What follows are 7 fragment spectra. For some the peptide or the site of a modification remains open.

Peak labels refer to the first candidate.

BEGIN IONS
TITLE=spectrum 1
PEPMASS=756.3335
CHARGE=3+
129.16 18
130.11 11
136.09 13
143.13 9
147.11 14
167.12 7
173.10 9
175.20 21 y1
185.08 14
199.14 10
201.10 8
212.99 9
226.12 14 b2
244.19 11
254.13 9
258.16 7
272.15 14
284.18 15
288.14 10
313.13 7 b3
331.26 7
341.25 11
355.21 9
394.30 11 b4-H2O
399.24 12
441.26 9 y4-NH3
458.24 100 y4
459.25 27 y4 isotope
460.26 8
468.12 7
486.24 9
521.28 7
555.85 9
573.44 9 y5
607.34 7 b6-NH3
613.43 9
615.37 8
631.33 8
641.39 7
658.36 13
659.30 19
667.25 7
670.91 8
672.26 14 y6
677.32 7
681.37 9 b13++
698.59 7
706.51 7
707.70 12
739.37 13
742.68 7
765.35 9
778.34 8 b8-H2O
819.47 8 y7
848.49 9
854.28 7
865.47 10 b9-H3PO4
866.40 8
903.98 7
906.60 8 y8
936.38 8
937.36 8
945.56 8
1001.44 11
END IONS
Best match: KPSVPDTAS[+79.9663]PADDSFVDPGER
Reliability: low
Lower-ranked matches: KPSVPDT[+79.9663]ASPADDSFVDPGER [very low]; KPSVPDTASPADDS[+79.9663]FVDPGER [very low]; KPS[+79.9663]VPDTASPADDSFVDPGER [very low]
The site of the modification is ambiguous.

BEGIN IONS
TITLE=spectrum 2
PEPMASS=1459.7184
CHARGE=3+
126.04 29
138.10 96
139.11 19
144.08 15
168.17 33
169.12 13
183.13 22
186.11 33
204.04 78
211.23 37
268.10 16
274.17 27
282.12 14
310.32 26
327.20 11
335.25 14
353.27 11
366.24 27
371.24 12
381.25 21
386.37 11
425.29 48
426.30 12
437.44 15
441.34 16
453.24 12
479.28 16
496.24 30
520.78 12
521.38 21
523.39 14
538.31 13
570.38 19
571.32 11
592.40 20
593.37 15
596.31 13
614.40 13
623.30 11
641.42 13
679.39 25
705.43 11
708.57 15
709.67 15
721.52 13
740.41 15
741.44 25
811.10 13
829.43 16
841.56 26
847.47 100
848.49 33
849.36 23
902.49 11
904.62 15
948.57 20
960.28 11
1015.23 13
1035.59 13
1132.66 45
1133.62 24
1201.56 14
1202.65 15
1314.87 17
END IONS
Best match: none found

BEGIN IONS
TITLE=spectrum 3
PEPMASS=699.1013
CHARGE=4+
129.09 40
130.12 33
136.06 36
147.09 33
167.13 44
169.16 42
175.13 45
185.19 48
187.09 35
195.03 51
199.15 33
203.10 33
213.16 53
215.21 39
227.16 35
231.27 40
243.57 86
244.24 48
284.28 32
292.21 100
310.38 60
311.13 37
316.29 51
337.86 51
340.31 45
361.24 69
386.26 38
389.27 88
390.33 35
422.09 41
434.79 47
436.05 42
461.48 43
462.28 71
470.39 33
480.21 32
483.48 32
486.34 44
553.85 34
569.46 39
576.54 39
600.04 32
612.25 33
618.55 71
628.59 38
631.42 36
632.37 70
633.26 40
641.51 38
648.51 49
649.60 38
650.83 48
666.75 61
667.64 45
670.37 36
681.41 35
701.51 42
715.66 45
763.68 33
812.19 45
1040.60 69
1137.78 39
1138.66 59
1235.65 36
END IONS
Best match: none found

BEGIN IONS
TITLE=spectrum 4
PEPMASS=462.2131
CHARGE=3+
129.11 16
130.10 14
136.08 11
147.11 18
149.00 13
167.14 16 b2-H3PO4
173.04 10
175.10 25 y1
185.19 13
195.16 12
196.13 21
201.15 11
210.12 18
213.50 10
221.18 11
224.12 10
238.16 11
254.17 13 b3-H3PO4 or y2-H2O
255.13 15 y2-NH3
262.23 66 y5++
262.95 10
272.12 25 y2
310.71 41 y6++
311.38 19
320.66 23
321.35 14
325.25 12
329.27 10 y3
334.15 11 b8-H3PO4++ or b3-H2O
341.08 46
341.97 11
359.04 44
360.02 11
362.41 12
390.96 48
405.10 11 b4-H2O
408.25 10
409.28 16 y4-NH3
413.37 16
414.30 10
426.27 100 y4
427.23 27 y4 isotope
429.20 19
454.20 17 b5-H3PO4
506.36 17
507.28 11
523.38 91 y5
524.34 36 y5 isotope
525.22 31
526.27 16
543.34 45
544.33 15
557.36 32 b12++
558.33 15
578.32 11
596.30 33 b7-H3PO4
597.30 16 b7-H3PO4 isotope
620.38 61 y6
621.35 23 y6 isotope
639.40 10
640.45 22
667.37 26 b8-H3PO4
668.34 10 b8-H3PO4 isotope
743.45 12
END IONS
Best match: S[+79.9663]PSAEAAAPPPGPR
Reliability: medium
Lower-ranked matches: SPS[+79.9663]AEAAAPPPGPR [very low]
The site of the modification is ambiguous.

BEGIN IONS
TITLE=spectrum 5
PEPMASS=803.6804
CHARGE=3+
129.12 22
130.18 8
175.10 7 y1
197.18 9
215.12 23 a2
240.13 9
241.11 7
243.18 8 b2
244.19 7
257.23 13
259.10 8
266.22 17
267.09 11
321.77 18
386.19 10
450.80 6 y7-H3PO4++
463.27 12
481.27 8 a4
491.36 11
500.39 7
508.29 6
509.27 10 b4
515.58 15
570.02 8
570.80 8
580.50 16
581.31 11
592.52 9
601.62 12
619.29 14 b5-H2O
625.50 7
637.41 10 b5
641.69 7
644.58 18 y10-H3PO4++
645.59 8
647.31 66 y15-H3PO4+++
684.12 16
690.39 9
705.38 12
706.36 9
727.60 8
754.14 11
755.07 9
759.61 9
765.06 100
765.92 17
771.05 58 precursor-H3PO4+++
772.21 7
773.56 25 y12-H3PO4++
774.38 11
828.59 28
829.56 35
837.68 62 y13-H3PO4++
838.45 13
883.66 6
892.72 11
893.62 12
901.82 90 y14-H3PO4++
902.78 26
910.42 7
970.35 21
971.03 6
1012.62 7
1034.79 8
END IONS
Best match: ELEHKQEEEEEEEERLS[+79.9663]R with an M+1 precursor
Reliability: high

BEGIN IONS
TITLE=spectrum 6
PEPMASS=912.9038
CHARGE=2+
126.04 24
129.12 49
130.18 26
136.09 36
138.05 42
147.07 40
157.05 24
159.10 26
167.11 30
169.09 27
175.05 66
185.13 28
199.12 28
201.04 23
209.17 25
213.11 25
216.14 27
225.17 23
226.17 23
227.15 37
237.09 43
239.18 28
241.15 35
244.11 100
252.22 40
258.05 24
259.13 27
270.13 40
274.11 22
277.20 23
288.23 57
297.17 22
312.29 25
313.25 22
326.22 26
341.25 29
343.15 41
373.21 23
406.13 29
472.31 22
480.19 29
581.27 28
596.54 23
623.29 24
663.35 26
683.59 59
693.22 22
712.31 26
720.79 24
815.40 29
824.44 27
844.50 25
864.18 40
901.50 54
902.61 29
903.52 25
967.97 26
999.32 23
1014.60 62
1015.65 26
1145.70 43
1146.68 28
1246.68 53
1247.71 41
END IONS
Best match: unidentified

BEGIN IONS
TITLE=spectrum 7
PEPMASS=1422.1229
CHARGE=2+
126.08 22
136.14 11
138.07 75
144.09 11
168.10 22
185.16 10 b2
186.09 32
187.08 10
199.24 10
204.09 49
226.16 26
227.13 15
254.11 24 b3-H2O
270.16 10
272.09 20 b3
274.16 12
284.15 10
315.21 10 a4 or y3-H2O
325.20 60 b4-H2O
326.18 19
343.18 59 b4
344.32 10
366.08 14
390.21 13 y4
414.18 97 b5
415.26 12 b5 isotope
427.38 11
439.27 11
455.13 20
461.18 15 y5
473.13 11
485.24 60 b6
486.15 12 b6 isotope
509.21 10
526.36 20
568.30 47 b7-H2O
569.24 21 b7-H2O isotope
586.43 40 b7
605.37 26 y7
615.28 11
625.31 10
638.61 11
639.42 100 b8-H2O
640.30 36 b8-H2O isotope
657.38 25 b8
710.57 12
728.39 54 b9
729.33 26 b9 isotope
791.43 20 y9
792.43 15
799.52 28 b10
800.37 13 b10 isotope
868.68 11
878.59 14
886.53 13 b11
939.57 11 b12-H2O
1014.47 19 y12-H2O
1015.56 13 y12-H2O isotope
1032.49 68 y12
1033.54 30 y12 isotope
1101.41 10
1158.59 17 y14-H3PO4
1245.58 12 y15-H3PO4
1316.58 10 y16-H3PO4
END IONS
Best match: [+42.0106]-AASAAATAAASAATAASAASGS[+79.9663]PGSGEGSAGGEK
Reliability: medium
Lower-ranked matches: [+42.0106]-AASAAATAAASAATAASAAS[+79.9663]GSPGSGEGSAGGEK [very low]
The site of the modification is ambiguous.

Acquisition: The origin of the sample is Mus musculus. Instrument | Orbitrap Fusion Lumos. MS2 resolution: low (0.5 m/z tolerance).